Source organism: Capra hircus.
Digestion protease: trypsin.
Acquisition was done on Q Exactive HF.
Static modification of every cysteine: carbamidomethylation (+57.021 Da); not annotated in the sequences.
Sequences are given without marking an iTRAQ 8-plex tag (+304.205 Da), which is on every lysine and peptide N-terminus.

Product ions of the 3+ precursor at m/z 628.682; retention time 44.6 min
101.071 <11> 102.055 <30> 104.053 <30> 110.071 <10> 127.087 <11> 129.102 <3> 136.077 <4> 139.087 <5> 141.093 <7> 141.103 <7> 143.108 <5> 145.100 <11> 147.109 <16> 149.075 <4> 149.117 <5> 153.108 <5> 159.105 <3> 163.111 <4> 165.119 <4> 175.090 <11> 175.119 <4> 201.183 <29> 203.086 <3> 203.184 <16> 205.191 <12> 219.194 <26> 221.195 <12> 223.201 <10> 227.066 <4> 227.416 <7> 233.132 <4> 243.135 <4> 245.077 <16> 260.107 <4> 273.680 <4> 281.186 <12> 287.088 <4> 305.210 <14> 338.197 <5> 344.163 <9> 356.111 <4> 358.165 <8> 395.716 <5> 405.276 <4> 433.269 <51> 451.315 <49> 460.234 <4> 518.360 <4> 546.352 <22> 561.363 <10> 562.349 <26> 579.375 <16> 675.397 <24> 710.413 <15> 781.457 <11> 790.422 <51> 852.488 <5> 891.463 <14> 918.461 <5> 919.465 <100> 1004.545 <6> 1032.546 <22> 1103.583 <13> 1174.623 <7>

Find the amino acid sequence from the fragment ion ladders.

Precursor neutral mass is 1883.024 Da (m/z 628.682, charge state 3+).

y series | from C-terminus | start H2O + H+ (19.018):
y1 451.315: +432.297 = K(+304.21)
y2 579.375: +128.060 = Q
y3 710.413: +131.038 = M
y4 781.457: +71.044 = A
y5 852.488: +71.031 = A
Delta mass, final y ion to intact peptide (MH+): 1031.54 = residues left unassigned

The b series is read from the N-terminus and starts from a proton (1.007):
b1 433.269: +432.262 = Q with the terminal +304.21
b2 546.352: +113.083 = L/I
b3 675.397: +129.045 = E
b4 790.422: +115.025 = D
b5 919.465: +129.043 = E
b6 1032.546: +113.081 = L/I
b7 1103.583: +71.037 = A
b8 1174.623: +71.040 = A
Subtract the last b ion from the whole peptide (MH+, less water): 691.40 = residues left unassigned

The spectrum matches QLEDELAAMQK, whose calculated mass is 1883.028 Da. Note that the steps do not separate L from I.

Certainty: confident, 99%
Annotation: Q immonium 101.07, E immonium 102.06, M immonium 104.05, int. AM-CO 175.09, int. AM 203.09, int. ED-H2O 227.07, int. LE 243.14, int. ED 245.08, int. MQ 260.11, cleaved tag 305.21, a1 405.28, b1 433.27, y1 451.32, a2 518.36, b2 546.35, y2-H2O 561.36, y2-NH3 562.35, y2 579.38, b3 675.40, y3 710.41, y4 781.46, b4 790.42, y5 852.49, a5 891.46, b5 919.47, b6 1032.55, b7 1103.58, b8 1174.62